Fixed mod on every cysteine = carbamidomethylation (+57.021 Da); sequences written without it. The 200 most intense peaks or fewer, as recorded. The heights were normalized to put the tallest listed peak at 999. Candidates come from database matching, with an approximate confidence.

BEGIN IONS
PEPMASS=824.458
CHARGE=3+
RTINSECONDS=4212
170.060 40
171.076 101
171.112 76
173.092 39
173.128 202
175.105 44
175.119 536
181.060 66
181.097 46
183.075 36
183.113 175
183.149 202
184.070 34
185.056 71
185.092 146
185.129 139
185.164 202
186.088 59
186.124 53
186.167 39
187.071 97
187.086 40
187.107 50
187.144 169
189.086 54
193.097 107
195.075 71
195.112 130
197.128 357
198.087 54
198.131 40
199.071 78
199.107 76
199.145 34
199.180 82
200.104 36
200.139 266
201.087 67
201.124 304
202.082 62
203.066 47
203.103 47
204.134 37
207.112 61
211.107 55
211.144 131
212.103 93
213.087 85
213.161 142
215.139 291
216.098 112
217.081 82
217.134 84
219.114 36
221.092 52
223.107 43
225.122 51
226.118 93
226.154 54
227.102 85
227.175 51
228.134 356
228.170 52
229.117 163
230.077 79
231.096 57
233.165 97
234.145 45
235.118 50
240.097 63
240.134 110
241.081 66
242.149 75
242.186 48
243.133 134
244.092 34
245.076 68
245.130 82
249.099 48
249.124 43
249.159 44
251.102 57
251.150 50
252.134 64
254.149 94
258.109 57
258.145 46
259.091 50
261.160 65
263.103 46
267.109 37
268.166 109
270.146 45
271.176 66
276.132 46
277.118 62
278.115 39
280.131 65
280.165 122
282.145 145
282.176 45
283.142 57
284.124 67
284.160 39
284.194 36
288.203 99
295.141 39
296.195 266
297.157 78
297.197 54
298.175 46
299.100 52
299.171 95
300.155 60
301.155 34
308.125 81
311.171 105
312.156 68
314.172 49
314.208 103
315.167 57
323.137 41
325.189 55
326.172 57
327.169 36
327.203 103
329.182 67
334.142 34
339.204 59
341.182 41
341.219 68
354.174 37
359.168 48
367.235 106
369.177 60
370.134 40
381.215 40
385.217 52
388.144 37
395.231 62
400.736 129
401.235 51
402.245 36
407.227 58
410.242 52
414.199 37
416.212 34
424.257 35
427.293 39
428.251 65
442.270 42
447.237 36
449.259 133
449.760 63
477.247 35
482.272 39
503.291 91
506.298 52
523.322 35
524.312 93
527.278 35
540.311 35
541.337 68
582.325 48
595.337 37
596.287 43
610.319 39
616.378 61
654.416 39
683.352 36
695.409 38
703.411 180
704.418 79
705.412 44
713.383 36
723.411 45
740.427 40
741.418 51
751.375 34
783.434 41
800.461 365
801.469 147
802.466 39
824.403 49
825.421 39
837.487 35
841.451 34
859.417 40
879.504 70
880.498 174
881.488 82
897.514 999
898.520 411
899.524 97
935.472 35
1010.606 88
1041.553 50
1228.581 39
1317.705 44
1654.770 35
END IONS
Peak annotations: y1 = 175.12; y2 = 288.20; y3 = 402.25; y4 = 503.29; y5 = 616.38; y6 = 703.41; y7 = 800.46; y7++ = 400.74; y8 = 897.51; y8++ = 449.26; y9 = 1010.61; y12 = 1317.71; b2 = 215.14; b3 = 314.21; b4 = 427.29; b5 = 541.34; b6 = 654.42; b10 = 1041.55; y2-NH3 = 271.18; y3-NH3 = 385.22; y7-NH3 = 783.43; y8-H2O = 879.50; b2-H2O = 197.13; b3-H2O = 296.20; b5-H2O = 523.32; b5-NH3 = 524.31; a2 = 187.14; ISG-H2O internal = 240.13; ISG internal = 258.15; PSL-H2O internal = 280.17; PPS internal = 282.15; NSI-H2O internal = 297.16; PSL internal = 298.18; NIA internal = 299.17; IAD internal = 300.16; SGY internal = 308.13; LTN-H2O internal = 311.17; NSI internal = 315.17; VLN internal = 327.20; LTN internal = 329.18; LNI internal = 341.22; ADNS internal = 388.14; LPPS internal = 395.23; NIAD internal = 414.20; SLTN internal = 416.21; TVLN internal = 428.25; PPSLTN internal = 610.32; b2-H2O isotope = 198.13; b3-H2O isotope = 297.20; y7++ isotope = 401.24; y8++ isotope = 449.76; y6 isotope = 704.42; y7 isotope = 801.47; y7 2nd isotope = 802.47; y8 isotope = 898.52; y8 2nd isotope = 899.52
Best candidate: LTVLNIADNSISGYLPPSLTNLR (confidence 99%)
Modifications: none | Formula: C110H183N29O35 | Intensity explained: 41% | Cleavages seen: 16 of 22 | Order taken from the database: L1-T2, A7-S10, S12-Y14

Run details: Peptides were generated by digestion with trypsin. Peptides were fragmented with HCD.